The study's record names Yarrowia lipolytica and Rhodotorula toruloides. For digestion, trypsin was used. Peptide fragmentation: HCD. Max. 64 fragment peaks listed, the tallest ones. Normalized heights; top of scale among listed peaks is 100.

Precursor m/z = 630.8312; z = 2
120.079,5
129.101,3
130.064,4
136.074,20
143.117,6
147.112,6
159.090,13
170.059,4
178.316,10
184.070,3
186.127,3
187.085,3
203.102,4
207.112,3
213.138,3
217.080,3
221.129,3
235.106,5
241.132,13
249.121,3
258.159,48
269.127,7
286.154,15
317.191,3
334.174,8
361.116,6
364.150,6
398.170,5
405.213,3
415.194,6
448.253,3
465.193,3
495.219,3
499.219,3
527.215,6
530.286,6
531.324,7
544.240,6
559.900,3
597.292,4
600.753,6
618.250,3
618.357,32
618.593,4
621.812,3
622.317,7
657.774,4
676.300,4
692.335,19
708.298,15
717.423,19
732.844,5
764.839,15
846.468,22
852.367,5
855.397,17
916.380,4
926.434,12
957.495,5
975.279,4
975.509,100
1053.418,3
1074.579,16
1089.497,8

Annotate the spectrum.
317.191 y3
531.324 y5
618.357 y6
717.423 y7
846.468 y8
975.509 y9
1074.579 y10
286.154 b2
415.194 b3
544.240 b4
957.495 y9-H2O
258.159 a2
622.317 precursor-NH3++
159.090 W immonium

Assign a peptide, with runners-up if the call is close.
WVEEVSTIAAR, secure

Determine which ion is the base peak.
What appears at m/z 975.509 is y9, namely the last 9 residues (EEVSTIAAR), charge 1+.

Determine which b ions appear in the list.
b2, b3 and b4.